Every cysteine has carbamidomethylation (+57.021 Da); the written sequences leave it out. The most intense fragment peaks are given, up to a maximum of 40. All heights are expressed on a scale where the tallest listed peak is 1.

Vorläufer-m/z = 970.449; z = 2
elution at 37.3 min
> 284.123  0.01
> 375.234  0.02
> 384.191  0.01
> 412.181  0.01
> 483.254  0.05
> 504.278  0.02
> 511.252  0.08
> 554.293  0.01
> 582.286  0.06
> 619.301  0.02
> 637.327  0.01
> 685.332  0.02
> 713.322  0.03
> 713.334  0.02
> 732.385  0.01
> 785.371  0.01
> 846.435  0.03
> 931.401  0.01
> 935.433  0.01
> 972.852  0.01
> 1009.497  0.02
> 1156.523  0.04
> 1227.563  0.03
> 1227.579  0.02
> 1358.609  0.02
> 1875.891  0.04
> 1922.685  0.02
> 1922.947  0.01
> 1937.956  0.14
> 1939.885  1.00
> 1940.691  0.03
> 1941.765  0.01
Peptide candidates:
1. APDAGVAMAM(+15.99)YNLDESIR	secure, 99%
Molecular formula: C81H130N22O29S2
Intensity explained: 81%
Cleavages seen: 12 of 17
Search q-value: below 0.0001
Source protein: Isocitrate dehydrogenase [NADP] (CCNA_02607, A0A0H3C9I5)
Organism: Caulobacter vibrioides
Neutral mass: 1938.883 Da
Annotated peaks: 284.123 -> b3, 375.234 -> y3, 412.181 -> b5, 483.254 -> a6, 504.278 -> y4, 511.252 -> b6, 554.293 -> a7, 582.286 -> b7, 619.301 -> y5, 685.332 -> a8, 713.334 -> b8, 732.385 -> y6, 846.435 -> y7, 931.401 -> b10, 1009.497 -> y8, 1156.523 -> y9, 1227.563 -> y10, 1358.609 -> y11, 1939.885 -> prec

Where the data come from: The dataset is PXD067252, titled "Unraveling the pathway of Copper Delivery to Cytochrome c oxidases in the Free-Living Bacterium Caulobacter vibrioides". The sample analysed here came from Caulobacter vibrioides NA1000. Recorded for this sample: strain: NA1000; material: whole cells. Digestion protease: trypsin. The data come from timsTOF Pro.